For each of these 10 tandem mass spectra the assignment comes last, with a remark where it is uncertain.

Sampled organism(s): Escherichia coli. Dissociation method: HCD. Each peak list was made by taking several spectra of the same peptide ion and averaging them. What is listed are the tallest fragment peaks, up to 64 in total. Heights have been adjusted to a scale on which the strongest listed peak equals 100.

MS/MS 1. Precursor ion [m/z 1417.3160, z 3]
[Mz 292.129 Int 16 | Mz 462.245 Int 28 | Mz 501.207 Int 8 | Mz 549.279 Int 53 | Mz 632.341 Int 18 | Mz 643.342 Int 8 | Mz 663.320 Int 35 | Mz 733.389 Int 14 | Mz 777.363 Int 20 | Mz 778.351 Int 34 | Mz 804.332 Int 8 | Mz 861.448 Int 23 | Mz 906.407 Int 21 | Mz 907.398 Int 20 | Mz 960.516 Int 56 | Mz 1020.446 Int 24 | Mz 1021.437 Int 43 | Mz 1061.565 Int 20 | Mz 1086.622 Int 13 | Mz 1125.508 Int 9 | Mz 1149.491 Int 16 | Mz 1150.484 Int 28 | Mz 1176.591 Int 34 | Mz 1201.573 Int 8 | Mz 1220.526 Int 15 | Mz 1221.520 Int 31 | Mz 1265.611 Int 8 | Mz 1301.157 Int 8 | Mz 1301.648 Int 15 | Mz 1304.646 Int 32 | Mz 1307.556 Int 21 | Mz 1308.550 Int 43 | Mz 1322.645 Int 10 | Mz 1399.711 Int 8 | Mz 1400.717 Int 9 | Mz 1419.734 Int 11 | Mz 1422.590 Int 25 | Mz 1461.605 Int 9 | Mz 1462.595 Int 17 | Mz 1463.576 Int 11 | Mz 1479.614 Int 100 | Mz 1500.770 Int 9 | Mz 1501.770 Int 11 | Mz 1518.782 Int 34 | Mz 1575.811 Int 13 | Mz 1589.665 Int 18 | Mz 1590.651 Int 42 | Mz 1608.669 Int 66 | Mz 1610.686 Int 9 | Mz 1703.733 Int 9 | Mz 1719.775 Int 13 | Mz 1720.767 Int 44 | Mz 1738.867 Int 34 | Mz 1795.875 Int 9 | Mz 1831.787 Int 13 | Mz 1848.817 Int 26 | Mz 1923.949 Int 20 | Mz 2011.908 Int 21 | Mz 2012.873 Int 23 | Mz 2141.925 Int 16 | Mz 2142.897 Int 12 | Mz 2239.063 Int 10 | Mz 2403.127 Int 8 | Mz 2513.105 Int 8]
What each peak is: 292.129 is internal YQ, 462.245 is y3+, 501.207 is internal GQWE, 549.279 is y4+, 632.341 is b6+, 663.320 is y5+, 733.389 is b7+, 777.363 is y6+, 804.332 is y14++, 861.448 is b8+, 906.407 is y7+, 907.398 is y7+ M+1, 960.516 is b9+, 1021.437 is y8+, 1061.565 is b10+, 1150.484 is y9+, 1176.591 is b11+, 1201.573 is b21++, 1221.520 is y10+, 1265.611 is b22++, 1304.646 is b12+, 1308.550 is y11+, 1399.711 is b13-H2O+, 1400.717 is b13-NH3+, 1422.590 is y12+, 1461.605 is y13-H2O+, 1462.595 is y13-NH3+, 1463.576 is y13-NH3+ M+1, 1479.614 is y13+, 1500.770 is b14-H2O+, 1501.770 is b14-NH3+, 1518.782 is b14+, 1575.811 is b15+, 1589.665 is y14-H2O+, 1590.651 is y14-NH3+, 1703.733 is y15-NH3+, 1720.767 is y15+, 1738.867 is b16+, 1795.875 is b17+, 1831.787 is y16-NH3+, 1848.817 is y16+, 1923.949 is b18+, 2239.063 is b20+
Likeliest peptide: LGFKGETQVTDQLTGYGQWEYQIQGNSAEN[Deamidated]ENNSWTR
Estimated probability: 50%
Other candidates: LGFKGETQVTDQLTGYGQWEYQIQGNSAENEN[Deamidated]NSWTR, 30%; LGFKGETQVTDQLTGYGQWEYQIQGN[Deamidated]SAENENNSWTR, 15%
Localization is not certain.

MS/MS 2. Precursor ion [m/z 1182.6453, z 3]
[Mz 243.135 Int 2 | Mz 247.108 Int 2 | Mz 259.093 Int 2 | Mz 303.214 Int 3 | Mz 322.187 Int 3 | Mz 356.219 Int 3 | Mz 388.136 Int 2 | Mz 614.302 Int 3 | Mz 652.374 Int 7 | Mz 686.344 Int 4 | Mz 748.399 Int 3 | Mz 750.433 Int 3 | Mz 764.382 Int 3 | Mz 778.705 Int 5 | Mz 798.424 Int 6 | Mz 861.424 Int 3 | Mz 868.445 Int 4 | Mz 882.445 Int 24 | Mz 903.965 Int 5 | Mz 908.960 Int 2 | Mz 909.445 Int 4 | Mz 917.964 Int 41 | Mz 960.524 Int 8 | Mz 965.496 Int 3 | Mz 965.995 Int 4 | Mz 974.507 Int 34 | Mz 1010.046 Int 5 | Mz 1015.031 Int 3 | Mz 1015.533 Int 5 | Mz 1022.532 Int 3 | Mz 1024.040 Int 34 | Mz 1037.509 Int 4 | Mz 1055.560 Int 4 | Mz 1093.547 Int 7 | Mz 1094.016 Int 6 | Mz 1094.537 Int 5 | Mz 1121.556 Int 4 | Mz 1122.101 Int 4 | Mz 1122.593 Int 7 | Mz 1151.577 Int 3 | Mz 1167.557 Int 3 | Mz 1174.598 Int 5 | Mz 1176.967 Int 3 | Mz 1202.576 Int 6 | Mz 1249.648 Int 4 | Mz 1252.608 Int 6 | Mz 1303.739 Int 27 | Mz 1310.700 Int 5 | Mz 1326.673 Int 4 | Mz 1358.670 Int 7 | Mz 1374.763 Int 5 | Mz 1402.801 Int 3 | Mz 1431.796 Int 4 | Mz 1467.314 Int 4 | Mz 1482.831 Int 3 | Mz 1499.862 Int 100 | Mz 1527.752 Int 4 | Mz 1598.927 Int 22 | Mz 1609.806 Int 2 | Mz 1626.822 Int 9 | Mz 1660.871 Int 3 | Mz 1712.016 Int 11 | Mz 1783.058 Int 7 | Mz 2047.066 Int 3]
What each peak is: 243.135 is internal IE, 259.093 is internal EE, 303.214 is y2+, 322.187 is internal HAI, 356.219 is b3+, 388.136 is internal EEE, 614.302 is b5+, 652.374 is y11++, 750.433 is y13++, 764.382 is b13++, 798.424 is b7+, 882.445 is b15++, 908.960 is b16-H2O++, 909.445 is b16-NH3++, 917.964 is b16++, 965.496 is b17-H2O++, 965.995 is b17-NH3++, 974.507 is b17++, 1015.031 is b18-H2O++, 1015.533 is b18-NH3++, 1024.040 is b18++, 1055.560 is b9+, 1122.101 is b20++, 1122.593 is b20++ M+1, 1176.967 is precursor-NH3+++, 1303.739 is y11+, 1310.700 is y23++, 1374.763 is y24++, 1402.801 is y12+, 1482.831 is y13-NH3+, 1499.862 is y13+, 1527.752 is b13+, 1598.927 is y14+, 1609.806 is b14-NH3+, 1626.822 is b14+, 1712.016 is y15+, 1783.058 is y16+, 2047.066 is b18+
Likeliest peptide: LIEEEALKENTQEVHAIVPVPIASYLLNEKR
Estimated probability: 99%

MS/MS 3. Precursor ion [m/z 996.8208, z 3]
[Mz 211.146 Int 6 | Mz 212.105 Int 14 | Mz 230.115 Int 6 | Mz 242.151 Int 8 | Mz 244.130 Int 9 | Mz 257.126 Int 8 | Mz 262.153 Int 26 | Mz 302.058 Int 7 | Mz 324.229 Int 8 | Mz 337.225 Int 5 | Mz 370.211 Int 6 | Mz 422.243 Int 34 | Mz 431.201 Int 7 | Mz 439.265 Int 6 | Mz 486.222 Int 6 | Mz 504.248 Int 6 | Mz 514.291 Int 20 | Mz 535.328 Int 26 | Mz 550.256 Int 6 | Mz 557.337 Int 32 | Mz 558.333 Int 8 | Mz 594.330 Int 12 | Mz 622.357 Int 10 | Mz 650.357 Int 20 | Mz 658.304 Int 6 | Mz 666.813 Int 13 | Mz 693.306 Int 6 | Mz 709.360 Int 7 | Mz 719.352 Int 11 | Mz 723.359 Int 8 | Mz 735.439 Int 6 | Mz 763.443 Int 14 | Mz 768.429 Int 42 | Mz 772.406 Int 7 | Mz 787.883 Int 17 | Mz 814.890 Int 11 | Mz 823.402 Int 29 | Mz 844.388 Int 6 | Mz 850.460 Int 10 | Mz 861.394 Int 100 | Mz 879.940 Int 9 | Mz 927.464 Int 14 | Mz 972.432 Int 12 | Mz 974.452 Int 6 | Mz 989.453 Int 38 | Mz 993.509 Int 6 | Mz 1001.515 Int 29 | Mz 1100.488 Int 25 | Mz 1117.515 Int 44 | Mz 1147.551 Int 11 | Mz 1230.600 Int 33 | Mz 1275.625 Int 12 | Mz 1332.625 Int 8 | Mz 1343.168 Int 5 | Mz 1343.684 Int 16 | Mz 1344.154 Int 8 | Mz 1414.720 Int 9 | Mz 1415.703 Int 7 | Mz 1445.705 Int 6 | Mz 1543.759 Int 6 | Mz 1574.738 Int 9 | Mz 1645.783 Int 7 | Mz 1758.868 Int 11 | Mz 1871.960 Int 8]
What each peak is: 242.151 is internal IQ, 257.126 is internal QQ, 262.153 is y2+, 370.211 is internal IQQ, 431.201 is y8++, 486.222 is y9-H2O++, 550.256 is y10-H2O++, 658.304 is b12-NH3++, 666.813 is b12++, 693.306 is y6+, 719.352 is b6+, 723.359 is b13++, 787.883 is b14++, 814.890 is b15-NH3++, 823.402 is b15++, 861.394 is y8+, 879.940 is b16++, 927.464 is b17-H2O++, 972.432 is y9-NH3+, 989.453 is y9+, 1100.488 is y10-NH3+, 1117.515 is y10+, 1147.551 is b10+, 1230.600 is y11+, 1332.625 is b12+, 1343.684 is y12+, 1414.720 is y13+, 1415.703 is y13+ M+1, 1445.705 is b13+, 1543.759 is y14+, 1574.738 is b14+, 1645.783 is b15+, 1758.868 is b16+, 1871.960 is b17+
Likeliest peptide: LDNGRYPTTEQGLEALIQQPANMADSR
Estimated probability: 99%

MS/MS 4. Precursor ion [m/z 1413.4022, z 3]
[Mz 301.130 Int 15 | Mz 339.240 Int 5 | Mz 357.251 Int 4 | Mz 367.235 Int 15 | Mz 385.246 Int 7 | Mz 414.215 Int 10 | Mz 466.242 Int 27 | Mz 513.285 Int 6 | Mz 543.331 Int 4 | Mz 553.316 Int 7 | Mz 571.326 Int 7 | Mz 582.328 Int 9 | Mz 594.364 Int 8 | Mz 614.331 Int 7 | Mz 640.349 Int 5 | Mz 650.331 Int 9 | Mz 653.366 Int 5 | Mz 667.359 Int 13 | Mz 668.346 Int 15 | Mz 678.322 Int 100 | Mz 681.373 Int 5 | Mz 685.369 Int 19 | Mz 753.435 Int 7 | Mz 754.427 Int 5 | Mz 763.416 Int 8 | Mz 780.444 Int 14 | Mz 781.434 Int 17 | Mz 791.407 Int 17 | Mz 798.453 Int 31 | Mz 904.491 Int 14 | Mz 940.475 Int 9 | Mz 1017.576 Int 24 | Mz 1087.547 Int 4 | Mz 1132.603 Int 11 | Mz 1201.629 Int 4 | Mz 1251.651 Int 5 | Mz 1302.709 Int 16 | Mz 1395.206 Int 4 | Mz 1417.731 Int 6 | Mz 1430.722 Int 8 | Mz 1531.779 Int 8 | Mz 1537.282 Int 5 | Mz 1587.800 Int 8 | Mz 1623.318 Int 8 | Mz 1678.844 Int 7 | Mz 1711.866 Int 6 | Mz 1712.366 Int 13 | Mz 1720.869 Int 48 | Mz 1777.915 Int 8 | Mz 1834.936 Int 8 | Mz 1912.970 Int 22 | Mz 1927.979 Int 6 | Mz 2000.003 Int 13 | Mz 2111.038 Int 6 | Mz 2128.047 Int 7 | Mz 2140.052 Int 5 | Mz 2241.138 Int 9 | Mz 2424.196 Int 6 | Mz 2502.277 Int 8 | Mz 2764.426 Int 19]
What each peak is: 301.130 is internal WN, 357.251 is a4+, 367.235 is b4-H2O+, 385.246 is b4+, 414.215 is internal WNI, 466.242 is y3+, 513.285 is internal VWNI, 543.331 is a5+, 553.316 is b5-H2O+, 571.326 is b5+, 582.328 is internal PVATNV, 667.359 is b6-H2O+, 668.346 is b6-NH3+, 678.322 is y5+, 685.369 is b6+, 780.444 is b7-H2O+, 781.434 is b7-NH3+, 791.407 is y6+, 798.453 is b7+, 904.491 is y7+, 1017.576 is y8+, 1132.603 is y9+, 1302.709 is y11+, 1417.731 is y12+, 1531.779 is y13+, 1678.844 is y14+, 1711.866 is y31-H2O++, 1712.366 is y31-NH3++, 1720.869 is y31++, 1912.970 is y16+, 2000.003 is y17+, 2111.038 is y18-NH3+, 2128.047 is y18+, 2241.138 is y19+
Likeliest peptide: LATVWNIPVATNVATADFIIQSPHFNDAVDILIPDYQR
Estimated probability: 90%

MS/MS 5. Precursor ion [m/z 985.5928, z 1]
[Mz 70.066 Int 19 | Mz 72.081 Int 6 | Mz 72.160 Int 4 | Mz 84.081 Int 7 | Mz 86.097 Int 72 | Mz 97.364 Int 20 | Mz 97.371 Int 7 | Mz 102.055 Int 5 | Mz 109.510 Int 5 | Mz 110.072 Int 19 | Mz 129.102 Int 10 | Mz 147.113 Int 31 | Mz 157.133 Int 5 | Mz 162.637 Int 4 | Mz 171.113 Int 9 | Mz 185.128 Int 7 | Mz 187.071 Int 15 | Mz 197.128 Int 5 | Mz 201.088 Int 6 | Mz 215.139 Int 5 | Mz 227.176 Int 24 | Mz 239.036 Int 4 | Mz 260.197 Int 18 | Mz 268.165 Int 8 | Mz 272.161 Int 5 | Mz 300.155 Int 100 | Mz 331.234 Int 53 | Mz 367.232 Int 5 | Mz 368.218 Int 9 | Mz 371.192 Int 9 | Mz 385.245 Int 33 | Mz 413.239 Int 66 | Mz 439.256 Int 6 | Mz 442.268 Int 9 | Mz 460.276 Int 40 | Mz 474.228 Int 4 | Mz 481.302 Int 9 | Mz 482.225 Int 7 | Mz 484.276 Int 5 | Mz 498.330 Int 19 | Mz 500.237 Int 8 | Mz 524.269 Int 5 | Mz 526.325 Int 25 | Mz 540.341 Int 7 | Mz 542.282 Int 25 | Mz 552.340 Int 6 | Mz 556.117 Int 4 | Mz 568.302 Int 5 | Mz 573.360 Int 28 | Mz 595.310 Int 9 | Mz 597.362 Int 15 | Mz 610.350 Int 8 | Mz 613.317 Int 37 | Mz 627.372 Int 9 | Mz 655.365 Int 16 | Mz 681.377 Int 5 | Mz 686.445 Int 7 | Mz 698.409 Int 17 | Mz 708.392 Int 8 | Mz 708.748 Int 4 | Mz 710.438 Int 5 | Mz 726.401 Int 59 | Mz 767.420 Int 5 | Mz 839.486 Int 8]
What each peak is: 84.081 is imm K-NH3, 86.097 is imm L/I, 102.055 is imm E, 129.102 is y1-H2O+, 147.113 is y1+, 157.133 is internal AL-CO, 171.113 is b2+, 185.128 is internal AL, 187.071 is internal GE, 201.088 is internal EA, 227.176 is internal LL, 260.197 is y2+, 272.161 is a3+, 300.155 is b3+, 331.234 is y3+, 385.245 is a4+, 413.239 is b4+, 442.268 is y4-H2O+, 460.276 is y4+, 498.330 is a5+, 526.325 is b5+, 573.360 is y5+, 627.372 is a6+, 655.365 is b6+, 686.445 is y6+, 698.409 is a7+, 708.392 is b7-H2O+, 726.401 is b7+, 839.486 is b8+
Likeliest peptide: LGELLEALK
Estimated probability: 99%

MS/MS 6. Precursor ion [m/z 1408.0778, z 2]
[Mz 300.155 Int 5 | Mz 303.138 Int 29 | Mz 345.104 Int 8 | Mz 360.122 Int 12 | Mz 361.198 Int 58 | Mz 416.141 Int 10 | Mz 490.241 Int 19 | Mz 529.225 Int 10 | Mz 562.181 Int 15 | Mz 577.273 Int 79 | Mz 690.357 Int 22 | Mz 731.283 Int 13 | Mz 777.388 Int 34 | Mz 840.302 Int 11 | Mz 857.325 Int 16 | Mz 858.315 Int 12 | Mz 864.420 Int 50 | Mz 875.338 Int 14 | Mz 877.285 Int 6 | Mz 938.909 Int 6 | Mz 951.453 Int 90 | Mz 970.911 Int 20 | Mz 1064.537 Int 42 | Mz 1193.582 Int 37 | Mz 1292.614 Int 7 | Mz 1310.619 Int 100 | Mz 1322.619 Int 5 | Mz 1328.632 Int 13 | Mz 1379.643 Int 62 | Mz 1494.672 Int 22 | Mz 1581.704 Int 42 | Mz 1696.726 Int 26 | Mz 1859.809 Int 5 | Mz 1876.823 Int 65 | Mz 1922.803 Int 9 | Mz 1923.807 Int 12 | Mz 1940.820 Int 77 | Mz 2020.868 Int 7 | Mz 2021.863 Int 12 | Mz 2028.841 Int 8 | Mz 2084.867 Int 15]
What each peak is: 300.155 is b3+, 345.104 is internal DND, 360.122 is internal PM[Oxidation]D, 361.198 is y2+, 416.141 is internal ADND, 490.241 is y3+, 529.225 is b5+, 562.181 is internal PM[Oxidation]DSD, 577.273 is y4+, 690.357 is y5+, 731.283 is b7+, 777.388 is y6+, 857.325 is b9-H2O+, 858.315 is b9-NH3+, 864.420 is y7+, 875.338 is b9+, 938.909 is y17-CH4SO++, 951.453 is y8+, 970.911 is y17++, 1064.537 is y9+, 1193.582 is y10+, 1322.619 is y11+, 1379.643 is y12+, 1494.672 is y13+, 1581.704 is y14+, 1696.726 is y15+, 1876.823 is y17-CH4SO+, 1922.803 is y17-H2O+, 1923.807 is y17-NH3+, 1940.820 is y17+, 2020.868 is y19-CH4SO+, 2021.863 is y19-CH4SO+ M+1, 2084.867 is y19+
Likeliest peptide: LADNDSDGSPM[Oxidation]DSDGEELSSSISEWR
Estimated probability: 99%

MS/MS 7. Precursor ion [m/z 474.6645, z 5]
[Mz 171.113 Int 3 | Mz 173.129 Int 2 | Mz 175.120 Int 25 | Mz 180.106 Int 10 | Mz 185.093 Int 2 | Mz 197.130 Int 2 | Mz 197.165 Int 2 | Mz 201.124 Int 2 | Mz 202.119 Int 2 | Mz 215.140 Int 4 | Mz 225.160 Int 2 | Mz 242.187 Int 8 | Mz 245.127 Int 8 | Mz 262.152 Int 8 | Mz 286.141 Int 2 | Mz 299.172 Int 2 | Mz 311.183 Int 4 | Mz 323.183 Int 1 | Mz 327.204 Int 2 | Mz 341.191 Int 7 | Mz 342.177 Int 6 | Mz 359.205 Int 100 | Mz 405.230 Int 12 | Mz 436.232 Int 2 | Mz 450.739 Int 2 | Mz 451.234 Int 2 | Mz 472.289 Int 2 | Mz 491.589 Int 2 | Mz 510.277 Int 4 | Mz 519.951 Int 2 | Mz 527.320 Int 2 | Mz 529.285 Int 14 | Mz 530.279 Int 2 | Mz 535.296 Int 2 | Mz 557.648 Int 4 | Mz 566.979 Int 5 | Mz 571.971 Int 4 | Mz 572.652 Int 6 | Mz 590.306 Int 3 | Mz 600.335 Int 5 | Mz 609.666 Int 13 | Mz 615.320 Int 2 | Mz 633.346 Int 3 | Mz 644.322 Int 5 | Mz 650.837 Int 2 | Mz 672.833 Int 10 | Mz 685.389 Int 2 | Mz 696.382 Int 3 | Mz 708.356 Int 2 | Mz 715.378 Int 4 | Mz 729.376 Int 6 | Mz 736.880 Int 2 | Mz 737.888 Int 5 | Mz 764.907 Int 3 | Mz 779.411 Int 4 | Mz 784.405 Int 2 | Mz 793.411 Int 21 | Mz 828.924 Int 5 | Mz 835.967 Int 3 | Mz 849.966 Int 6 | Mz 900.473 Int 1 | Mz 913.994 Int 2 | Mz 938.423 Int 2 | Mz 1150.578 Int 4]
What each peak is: 171.113 is internal GL, 173.129 is internal SI-CO, 175.120 is y1+, 180.106 is y3++, 185.093 is internal PS, 201.124 is internal SI, 225.160 is b2-NH3+, 242.187 is b2+, 245.127 is y2-NH3+, 262.152 is y2+, 286.141 is internal GLD, 299.172 is internal GLQ, 341.191 is y3-H2O+, 342.177 is y3-NH3+, 359.205 is y3+, 436.232 is internal HGLQ, 472.289 is y4+, 510.277 is b14+++, 527.320 is b5+, 529.285 is b15+++, 566.979 is b16+++, 590.306 is b11++, 609.666 is b17+++, 633.346 is b18+++, 685.389 is b7+, 696.382 is b13++, 764.907 is b14++, 849.966 is b16++, 913.994 is b17++
Likeliest peptide: LKGLDASIEHDIVHGLQALPSR
Estimated probability: 99%

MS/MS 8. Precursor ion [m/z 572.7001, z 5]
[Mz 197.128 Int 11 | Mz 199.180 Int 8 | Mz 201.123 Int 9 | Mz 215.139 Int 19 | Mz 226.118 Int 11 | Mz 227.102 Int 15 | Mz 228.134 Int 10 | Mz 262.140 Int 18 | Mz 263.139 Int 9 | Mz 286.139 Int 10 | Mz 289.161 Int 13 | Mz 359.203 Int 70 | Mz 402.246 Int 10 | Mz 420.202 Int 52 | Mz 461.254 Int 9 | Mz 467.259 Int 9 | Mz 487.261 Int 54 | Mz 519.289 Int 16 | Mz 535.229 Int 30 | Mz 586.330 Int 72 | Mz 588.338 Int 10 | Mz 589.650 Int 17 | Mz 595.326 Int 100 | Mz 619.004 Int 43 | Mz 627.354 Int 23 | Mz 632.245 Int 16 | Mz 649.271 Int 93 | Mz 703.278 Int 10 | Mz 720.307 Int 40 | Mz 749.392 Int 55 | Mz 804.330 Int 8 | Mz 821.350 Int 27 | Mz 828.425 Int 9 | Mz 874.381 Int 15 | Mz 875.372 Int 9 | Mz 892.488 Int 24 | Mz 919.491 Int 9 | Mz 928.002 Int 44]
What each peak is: 197.128 is internal PV, 226.118 is b2-NH3+, 286.139 is internal GLD, 289.161 is y2+, 402.246 is b7++, 420.202 is y3+, 467.259 is b12+++, 519.289 is b14+++, 535.229 is y4+, 588.338 is b10++, 595.326 is b16+++, 619.004 is b17+++, 632.245 is y5-NH3+, 649.271 is y5+, 703.278 is y6-NH3+, 720.307 is y6+, 804.330 is y7-NH3+, 821.350 is y7+, 874.381 is y8-H2O+, 875.372 is y8-NH3+, 892.488 is b16++, 919.491 is b17-NH3++, 928.002 is b17++
Likeliest peptide: KNVKPVHQMLHSVGLDALATANDMNR
Estimated probability: 90%

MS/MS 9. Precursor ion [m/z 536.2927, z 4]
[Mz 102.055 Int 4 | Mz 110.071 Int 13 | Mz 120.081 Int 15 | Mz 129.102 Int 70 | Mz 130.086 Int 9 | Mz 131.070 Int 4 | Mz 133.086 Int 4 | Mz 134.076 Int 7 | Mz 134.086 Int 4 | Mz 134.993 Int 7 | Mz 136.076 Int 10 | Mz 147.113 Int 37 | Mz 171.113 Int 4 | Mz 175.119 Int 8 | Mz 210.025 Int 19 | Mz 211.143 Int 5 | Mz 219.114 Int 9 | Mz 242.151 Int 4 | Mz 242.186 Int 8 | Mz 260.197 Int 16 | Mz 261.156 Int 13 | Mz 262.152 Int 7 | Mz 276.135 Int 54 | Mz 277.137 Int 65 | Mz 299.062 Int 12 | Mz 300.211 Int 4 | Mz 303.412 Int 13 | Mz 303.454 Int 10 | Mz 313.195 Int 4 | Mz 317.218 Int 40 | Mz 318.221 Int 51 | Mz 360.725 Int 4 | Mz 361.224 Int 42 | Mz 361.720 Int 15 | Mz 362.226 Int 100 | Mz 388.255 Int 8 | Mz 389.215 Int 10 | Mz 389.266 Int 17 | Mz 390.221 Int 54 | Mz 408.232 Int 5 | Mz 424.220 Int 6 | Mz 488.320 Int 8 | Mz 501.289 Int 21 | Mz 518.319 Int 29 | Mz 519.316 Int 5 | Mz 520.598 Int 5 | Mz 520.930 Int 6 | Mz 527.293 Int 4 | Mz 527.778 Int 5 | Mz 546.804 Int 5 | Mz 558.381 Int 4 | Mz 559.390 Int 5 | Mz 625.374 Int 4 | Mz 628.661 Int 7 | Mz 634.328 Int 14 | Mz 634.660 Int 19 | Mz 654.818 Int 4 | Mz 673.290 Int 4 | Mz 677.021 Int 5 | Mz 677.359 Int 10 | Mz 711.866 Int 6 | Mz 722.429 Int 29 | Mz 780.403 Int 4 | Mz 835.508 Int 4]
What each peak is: 102.055 is imm E, 110.071 is imm H, 175.119 is y1+, 242.186 is b2+, 262.152 is y2+, 313.195 is y5++, 360.725 is b6++, 361.720 is y6++, 488.320 is y4+, 520.598 is y14+++, 520.930 is y14+++ M+1, 546.804 is y9++, 625.374 is y5+, 634.328 is y17+++, 634.660 is y17+++ M+1, 677.021 is y18+++, 677.359 is y18+++ M+1, 711.866 is y13++, 722.429 is y6+, 780.403 is y14++, 835.508 is y7+
Likeliest peptide: LKEVLHADSGPC[Carbamidomethyl]LPHLLSR
Estimated probability: 90%

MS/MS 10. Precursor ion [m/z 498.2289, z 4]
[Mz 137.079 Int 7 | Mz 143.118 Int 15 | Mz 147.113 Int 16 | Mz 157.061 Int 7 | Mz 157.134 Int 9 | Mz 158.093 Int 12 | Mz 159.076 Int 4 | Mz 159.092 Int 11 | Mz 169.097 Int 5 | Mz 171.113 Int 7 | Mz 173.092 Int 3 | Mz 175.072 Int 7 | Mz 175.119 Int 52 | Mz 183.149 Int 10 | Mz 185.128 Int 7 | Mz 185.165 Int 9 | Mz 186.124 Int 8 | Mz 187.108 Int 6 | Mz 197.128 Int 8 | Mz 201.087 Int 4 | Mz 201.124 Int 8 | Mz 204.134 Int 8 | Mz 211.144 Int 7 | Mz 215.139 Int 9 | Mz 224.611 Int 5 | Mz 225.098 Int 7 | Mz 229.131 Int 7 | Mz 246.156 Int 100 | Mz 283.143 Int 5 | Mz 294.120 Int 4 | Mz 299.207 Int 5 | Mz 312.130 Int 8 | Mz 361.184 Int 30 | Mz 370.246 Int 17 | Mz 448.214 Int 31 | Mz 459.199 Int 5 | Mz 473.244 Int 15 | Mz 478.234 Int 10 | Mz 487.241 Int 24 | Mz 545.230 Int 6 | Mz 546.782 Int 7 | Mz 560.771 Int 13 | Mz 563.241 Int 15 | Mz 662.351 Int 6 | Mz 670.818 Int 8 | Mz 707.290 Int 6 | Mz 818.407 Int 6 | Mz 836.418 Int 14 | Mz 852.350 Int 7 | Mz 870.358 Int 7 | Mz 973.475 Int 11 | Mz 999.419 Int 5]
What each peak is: 143.118 is internal GL-CO, 157.061 is internal SS-H2O, 157.134 is internal LA-CO, 158.093 is y1-NH3+, 169.097 is b2-NH3+, 171.113 is internal GL, 173.092 is internal AE-CO, 175.072 is internal SS, 175.119 is y1+, 185.128 is internal LA, 186.124 is b2+, 201.087 is internal AE, 224.611 is y4++, 225.098 is internal SH, 229.131 is y2-NH3+, 246.156 is y2+, 294.120 is internal SSH-H2O, 299.207 is b3+, 312.130 is internal SSH, 361.184 is y3+, 370.246 is b4+, 448.214 is y4+, 459.199 is internal SSHF, 478.234 is b9-H2O++, 487.241 is b9++, 545.230 is y5-H2O+, 560.771 is b10++, 563.241 is y5+, 662.351 is b6+, 670.818 is b12++, 707.290 is y7+, 818.407 is b8-H2O+, 836.418 is b8+, 852.350 is y8-H2O+, 870.358 is y8+, 973.475 is b9+, 999.419 is y9-H2O+
Likeliest peptide: KGLAEYSSHFYGSDSDAR
Estimated probability: 99%